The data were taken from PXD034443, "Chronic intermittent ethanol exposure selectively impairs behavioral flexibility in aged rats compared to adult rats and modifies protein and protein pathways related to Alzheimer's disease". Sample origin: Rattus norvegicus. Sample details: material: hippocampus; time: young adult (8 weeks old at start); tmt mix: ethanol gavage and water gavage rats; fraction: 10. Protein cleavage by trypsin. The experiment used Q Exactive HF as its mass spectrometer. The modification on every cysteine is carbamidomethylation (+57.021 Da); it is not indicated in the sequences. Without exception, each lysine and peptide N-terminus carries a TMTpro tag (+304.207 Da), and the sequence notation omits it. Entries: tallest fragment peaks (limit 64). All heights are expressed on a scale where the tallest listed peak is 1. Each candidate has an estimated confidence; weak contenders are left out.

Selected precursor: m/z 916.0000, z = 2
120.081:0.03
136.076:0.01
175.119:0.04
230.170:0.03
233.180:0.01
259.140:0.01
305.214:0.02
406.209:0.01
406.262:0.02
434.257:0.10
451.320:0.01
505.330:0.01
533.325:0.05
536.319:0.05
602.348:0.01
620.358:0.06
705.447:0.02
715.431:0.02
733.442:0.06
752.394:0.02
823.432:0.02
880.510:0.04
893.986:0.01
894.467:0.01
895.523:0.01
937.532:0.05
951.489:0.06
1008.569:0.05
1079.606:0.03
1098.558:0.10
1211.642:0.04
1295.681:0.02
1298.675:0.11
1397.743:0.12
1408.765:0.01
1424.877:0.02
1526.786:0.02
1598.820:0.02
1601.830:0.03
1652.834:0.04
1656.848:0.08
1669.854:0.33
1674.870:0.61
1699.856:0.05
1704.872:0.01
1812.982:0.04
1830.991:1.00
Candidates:
1. EVSIFGAASELFTR: 0.99
Elemental formula: C77[13C]7H132N18[15N]2O25
Calculated mass: 1829.9848 Da
Cleavages seen: 11 of 13
Protein: Hydroxymethylglutaryl-CoA lyase, mitochondrial (Hmgcl, P97519)
Protein positions: 123-136
Protein's organism: Rattus norvegicus
Precursor neutral mass: 1829.985 Da
Stretches of unproven order: S9-E10, F12-T13
Marked peaks: {"y1": 175.119, "y4": 536.319, "y6": 752.394, "y7": 823.432, "y8": 894.467, "y9": 951.489, "y10": 1098.558, "y11": 1211.642, "y12": 1298.675, "y13": 1397.743, "b1": 434.257, "b2": 533.325, "b3": 620.358, "b4": 733.442, "b5": 880.510, "b6": 937.532, "b7": 1008.569, "b8": 1079.606, "b10": 1295.681, "b11": 1408.765, "y2-NH3": 259.140, "y3-NH3": 406.209, "b3-H2O": 602.348, "b4-H2O": 715.431, "a1": 406.262, "a2": 505.330, "a4": 705.447, "precursor": 1830.991, "imm. F": 120.081, "whole tag": 305.214}